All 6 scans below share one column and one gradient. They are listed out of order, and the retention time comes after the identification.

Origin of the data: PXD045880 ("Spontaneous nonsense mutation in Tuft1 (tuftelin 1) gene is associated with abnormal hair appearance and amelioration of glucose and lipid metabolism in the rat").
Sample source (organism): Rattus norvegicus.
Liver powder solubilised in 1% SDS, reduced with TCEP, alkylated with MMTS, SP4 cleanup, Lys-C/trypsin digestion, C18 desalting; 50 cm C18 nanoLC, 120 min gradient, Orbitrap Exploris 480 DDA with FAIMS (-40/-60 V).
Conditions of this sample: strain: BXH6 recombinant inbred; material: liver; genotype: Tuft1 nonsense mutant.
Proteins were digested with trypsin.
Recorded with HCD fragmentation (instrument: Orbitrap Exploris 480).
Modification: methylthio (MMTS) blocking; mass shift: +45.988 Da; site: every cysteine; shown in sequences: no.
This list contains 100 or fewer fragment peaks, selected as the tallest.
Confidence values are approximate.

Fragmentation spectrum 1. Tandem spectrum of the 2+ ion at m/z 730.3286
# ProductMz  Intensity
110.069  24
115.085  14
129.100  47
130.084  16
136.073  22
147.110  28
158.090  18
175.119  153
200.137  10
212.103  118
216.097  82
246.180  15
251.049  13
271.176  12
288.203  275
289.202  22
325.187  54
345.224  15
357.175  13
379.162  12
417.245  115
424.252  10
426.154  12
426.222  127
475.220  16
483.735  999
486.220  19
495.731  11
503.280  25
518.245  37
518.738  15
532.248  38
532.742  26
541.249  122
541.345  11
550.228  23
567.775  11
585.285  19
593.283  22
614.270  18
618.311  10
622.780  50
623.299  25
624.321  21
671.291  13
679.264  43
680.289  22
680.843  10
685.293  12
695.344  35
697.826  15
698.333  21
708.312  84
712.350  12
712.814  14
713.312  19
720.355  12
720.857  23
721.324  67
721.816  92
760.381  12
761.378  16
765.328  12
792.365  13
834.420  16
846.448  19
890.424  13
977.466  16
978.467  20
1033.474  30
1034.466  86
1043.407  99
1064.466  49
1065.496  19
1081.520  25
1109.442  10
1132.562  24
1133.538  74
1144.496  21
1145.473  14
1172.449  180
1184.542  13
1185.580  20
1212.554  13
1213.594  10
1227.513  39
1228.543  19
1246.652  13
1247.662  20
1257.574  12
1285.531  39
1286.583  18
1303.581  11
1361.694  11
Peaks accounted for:
158.090 → y1-NH3
175.119 → y1
216.097 → b2
271.176 → y2-NH3
288.203 → y2
379.162 → b3
417.245 → y3
426.222 → y6²⁺
475.220 → y7-NH3²⁺
483.735 → y7²⁺
532.248 → y8-H2O²⁺
541.249 → y8²⁺
550.228 → internal-YDDR
614.270 → y9-NH3²⁺
622.780 → y9²⁺
671.291 → y10-NH3²⁺
721.324 → p-H2O²⁺
721.816 → p-NH3²⁺
1043.407 → b8
1064.466 → y8-NH3
1172.449 → b9
1285.531 → b10
Proposed peptides:
1) TNYDDRYDEIR (confidence 99%)
Eluted at 39.4 min

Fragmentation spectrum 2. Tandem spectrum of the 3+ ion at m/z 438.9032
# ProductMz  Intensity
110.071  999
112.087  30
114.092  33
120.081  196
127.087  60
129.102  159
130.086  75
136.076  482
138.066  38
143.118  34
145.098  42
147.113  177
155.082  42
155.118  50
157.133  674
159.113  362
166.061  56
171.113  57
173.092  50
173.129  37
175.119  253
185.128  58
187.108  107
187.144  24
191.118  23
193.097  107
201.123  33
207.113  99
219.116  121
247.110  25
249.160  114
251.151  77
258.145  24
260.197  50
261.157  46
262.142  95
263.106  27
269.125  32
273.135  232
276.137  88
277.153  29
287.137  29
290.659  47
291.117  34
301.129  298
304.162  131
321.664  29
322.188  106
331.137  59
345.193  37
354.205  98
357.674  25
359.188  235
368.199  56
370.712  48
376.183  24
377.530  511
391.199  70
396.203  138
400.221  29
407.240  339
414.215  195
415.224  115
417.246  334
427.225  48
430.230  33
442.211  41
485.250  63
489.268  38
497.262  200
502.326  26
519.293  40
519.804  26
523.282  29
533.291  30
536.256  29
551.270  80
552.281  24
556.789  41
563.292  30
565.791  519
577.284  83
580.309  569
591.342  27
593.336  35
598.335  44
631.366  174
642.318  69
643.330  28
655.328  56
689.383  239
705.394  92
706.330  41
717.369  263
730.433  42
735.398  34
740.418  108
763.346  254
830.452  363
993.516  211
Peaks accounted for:
110.071 → Imm-H
112.087 → Imm-R-NH3
136.076 → Imm-Y
157.133 → a2
175.119 → y1
185.128 → b2
249.160 → internal-YL-CO
251.151 → internal-IH
273.135 → internal-HY-CO
277.153 → internal-YL
287.137 → y2-NH3
290.659 → y4²⁺
301.129 → internal-HY
304.162 → y2
322.188 → b3
359.188 → y5²⁺
368.199 → b6²⁺
377.530 → y8³⁺
400.221 → y3-NH3
414.215 → internal-IHY
415.224 → y9³⁺
417.246 → y3
485.250 → b4
497.262 → y7²⁺
551.270 → internal-HYLH
556.789 → y8-H2O²⁺
565.791 → y8²⁺
580.309 → y4
598.335 → b5
717.369 → y5
735.398 → b6
830.452 → y6
993.516 → y7
Proposed peptides:
1) AIHYLHYIER (confidence 99%)
Eluted at 40.5 min

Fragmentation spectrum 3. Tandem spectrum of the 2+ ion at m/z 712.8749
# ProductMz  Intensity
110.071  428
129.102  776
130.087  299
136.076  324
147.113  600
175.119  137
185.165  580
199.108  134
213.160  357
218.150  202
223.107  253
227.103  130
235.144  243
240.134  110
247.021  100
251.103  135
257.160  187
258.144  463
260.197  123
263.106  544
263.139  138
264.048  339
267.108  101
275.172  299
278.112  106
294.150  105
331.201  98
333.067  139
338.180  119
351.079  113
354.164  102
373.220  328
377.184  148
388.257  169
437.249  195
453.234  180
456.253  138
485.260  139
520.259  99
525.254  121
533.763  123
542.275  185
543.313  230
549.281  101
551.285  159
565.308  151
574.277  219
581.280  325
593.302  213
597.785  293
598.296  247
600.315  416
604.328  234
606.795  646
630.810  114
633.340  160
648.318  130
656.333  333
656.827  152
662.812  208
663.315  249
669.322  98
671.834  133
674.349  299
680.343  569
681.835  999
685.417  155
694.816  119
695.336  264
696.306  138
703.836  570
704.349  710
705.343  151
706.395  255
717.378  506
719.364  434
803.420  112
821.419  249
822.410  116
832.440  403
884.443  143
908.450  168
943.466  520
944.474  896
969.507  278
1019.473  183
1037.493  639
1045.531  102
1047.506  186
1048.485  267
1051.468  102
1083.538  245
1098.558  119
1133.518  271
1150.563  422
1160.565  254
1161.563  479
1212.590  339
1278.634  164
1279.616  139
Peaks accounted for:
110.071 → Imm-H
129.102 → y1-H2O
130.087 → y1-NH3
147.113 → y1
185.165 → a2
213.160 → b2
257.160 → y2-H2O
258.144 → y2-NH3
275.172 → y2
388.257 → y3
456.253 → b4
485.260 → y8²⁺
533.763 → y9-NH3²⁺
542.275 → y9²⁺
565.308 → a5
593.302 → b5
597.785 → y10-H2O²⁺
604.328 → y5
606.795 → y10²⁺
630.810 → b11-H2O²⁺
656.333 → y11²⁺
704.349 → p-NH3²⁺
706.395 → b6
719.364 → y6
803.420 → b7-H2O
821.419 → b7
832.440 → y7
908.450 → b8
969.507 → y8
1019.473 → b9-H2O
1037.493 → b9
1083.538 → y9
1150.563 → b10
1212.590 → y10
1278.634 → b11
Proposed peptides:
1) LVENHLDSEIQK (confidence 99%)
Eluted at 35.9 min

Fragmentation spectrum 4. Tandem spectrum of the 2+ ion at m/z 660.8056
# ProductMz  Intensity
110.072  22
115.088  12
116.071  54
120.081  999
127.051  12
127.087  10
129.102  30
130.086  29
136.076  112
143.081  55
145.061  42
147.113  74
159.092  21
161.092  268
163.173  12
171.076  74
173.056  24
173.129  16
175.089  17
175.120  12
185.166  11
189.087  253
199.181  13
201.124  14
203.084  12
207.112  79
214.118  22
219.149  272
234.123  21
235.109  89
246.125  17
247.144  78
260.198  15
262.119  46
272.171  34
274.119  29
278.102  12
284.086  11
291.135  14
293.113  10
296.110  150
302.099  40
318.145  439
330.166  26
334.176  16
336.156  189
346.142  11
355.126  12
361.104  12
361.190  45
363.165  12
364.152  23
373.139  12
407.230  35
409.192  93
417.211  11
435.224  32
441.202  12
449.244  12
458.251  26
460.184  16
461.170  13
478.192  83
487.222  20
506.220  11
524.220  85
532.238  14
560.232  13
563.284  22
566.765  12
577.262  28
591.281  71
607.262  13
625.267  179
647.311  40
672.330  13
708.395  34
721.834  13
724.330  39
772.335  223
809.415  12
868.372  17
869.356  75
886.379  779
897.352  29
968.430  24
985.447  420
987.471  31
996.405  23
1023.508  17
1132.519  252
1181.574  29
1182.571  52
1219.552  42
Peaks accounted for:
120.081 → Imm-F
129.102 → y1-H2O
130.086 → y1-NH3
147.113 → y1
161.092 → a2
171.076 → b2-H2O
189.087 → b2
207.112 → internal-SF-CO
214.118 → internal-VN
219.149 → internal-FV-CO
234.123 → internal-NF-CO
235.109 → internal-SF
247.144 → internal-FV
262.119 → internal-NF
278.102 → y2-H2O
296.110 → y2
318.145 → b3-H2O
330.166 → internal-TDI
334.176 → internal-SFV
336.156 → b3
346.142 → internal-FTD-H2O
361.190 → internal-FVN
363.165 → internal-NFT
364.152 → internal-FTD
407.230 → a4
409.192 → y3
417.211 → b4-H2O
435.224 → b4
478.192 → internal-NFTD
524.220 → y4
532.238 → b5-NH3
566.765 → y9²⁺
607.262 → y5-H2O
625.267 → y5
772.335 → y6
868.372 → y7-H2O
869.356 → y7-NH3
886.379 → y7
968.430 → y8-NH3
985.447 → y8
1132.519 → y9
1219.552 → y10
Proposed peptides:
1) TSFVNFTDICK (confidence 99%)
Eluted at 104.8 min

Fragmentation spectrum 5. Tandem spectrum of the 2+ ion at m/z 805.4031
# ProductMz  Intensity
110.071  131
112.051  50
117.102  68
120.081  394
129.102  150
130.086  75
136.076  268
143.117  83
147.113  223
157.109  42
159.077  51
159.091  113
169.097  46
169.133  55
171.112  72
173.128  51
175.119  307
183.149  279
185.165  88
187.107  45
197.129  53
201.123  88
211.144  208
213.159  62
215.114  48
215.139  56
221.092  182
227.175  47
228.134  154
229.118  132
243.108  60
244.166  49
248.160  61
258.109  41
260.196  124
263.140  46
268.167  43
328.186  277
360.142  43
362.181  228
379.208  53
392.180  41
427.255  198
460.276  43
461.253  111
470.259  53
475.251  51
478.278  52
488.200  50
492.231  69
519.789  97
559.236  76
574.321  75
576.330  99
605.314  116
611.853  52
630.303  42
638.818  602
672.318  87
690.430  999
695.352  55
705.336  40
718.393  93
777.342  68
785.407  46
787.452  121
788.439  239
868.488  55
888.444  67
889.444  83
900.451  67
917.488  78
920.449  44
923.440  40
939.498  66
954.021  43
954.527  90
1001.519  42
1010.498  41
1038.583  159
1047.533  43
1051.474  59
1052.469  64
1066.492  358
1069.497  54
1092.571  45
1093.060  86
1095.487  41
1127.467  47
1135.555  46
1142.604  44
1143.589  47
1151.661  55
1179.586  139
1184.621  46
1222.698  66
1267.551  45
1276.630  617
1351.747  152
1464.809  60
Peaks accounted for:
129.102 → y1-H2O
130.086 → y1-NH3
136.076 → Imm-Y
147.113 → y1
221.092 → b2
248.160 → y2
268.167 → internal-GIP
360.142 → internal-PLC
488.200 → internal-PLCQ
492.231 → y4
559.236 → internal-PLCQA
605.314 → y5
630.303 → y11-NH3²⁺
638.818 → y11²⁺
672.318 → internal-PLCQAI
695.352 → y12²⁺
718.393 → y6
917.488 → y8
1066.492 → y9
1179.586 → y10
1276.630 → y11
Proposed peptides:
1) YGIPLCQAILDETK (confidence 99%)
Eluted at 127.5 min

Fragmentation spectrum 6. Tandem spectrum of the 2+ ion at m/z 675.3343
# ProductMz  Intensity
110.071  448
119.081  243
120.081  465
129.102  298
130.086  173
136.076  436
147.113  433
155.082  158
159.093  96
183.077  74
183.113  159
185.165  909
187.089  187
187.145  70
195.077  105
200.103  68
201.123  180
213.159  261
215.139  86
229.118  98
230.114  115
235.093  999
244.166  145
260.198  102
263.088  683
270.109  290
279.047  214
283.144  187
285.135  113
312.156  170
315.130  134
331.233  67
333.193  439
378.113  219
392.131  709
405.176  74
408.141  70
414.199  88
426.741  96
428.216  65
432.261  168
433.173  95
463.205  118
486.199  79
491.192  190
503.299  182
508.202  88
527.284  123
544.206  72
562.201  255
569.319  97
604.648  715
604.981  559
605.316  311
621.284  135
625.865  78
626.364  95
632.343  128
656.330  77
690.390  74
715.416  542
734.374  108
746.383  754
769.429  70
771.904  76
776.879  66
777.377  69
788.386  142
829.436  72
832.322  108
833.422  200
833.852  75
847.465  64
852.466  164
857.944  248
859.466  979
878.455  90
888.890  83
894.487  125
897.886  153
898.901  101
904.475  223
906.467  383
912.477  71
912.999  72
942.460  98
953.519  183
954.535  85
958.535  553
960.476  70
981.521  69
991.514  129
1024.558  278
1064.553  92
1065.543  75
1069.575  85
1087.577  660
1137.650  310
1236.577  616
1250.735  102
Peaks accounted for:
129.102 → y1-H2O
130.086 → y1-NH3
147.113 → y1
159.093 → Imm-W
235.093 → a2
263.088 → b2
315.130 → internal-NEA
333.193 → y2
378.113 → internal-CEV
392.131 → b3
414.199 → internal-NEAV
428.216 → internal-INEA
432.261 → y3
503.299 → y4
632.343 → y5
746.383 → y6
859.466 → y7
958.535 → y8
1069.575 → y9-H2O
1087.577 → y9
1236.577 → y10
Proposed peptides:
1) ICEVINEAVWK (confidence 99%)
Probable second peptide in the scan: VLPGDYEILATHPTWALK (3+), giving b2 213.159, y2 260.198, y3 331.233, y6 715.416, y8 953.519, y9 1024.558
Eluted at 95.5 min